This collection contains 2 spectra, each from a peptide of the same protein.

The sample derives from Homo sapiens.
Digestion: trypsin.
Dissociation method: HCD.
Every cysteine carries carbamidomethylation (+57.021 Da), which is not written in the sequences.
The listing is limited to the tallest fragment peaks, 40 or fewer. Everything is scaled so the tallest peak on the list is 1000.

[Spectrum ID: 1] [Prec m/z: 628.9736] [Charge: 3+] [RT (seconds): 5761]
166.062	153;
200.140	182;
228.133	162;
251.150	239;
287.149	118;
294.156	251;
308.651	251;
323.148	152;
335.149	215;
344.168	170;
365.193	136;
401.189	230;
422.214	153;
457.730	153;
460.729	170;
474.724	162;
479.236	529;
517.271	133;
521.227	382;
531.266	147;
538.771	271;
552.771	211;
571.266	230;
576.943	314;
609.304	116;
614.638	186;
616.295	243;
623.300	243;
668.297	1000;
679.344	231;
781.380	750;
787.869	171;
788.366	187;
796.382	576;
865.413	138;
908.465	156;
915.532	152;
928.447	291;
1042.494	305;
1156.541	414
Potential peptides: {"[Carbamyl]-IHGGAHLNNFLFWCR": "high"}
Annotation: 668.297 y4, 781.380 y5, 796.382 y13++, 479.236 b5, 1156.541 y8, 521.227 y3, 576.943 y14+++, 1042.494 y7, 928.447 y6, 294.156 b2, 308.651 b6++, 616.295 b6, 623.300 parent-NH3+++, 251.150 HL internal, 335.149 y2, 552.771 b10++, 788.366 y13-NH3++ isotope, 200.140 LN-CO internal, 787.869 y13-NH3++, 228.133 LN internal, 422.214 b8++, 323.148 HGGA internal, 365.193 b7++

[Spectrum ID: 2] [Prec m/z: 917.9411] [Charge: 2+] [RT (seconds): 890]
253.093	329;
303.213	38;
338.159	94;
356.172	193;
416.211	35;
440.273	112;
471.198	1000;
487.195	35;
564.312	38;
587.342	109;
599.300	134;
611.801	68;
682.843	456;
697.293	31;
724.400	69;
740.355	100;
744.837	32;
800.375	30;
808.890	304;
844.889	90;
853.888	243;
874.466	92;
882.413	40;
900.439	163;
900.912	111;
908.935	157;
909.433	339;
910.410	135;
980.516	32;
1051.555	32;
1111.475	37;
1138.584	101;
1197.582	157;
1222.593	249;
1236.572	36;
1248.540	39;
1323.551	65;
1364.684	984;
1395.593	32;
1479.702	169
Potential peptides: {"AFHDPESAQQHFHRK": "high"}
Annotation: 471.198 b4, 1364.684 y11, 682.843 y11++, 909.433 parent-NH3++, 253.093 HD internal, 808.890 y13++, 356.172 b3, 1479.702 y12, 908.935 parent-H2O++, 440.273 y3, 587.342 y4, 1138.584 y9, 740.355 y12++, 338.159 b3-H2O, 844.889 b14++, 724.400 y5, 882.413 y14++, 1248.540 b11, 303.213 y2, 1111.475 b10, 1395.593 b12, 1051.555 y8, 980.516 y7, 697.293 b6, 800.375 y13-NH3++

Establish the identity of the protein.
E3 SUMO-protein ligase ZNF451 (ZNF451, Q9Y4E5).

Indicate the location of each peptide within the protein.
IHGGAHLNNFLFWCR (520-534), AFHDPESAQQHFHRK (797-811).

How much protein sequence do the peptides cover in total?
30 of the 1061 residues, or 3%.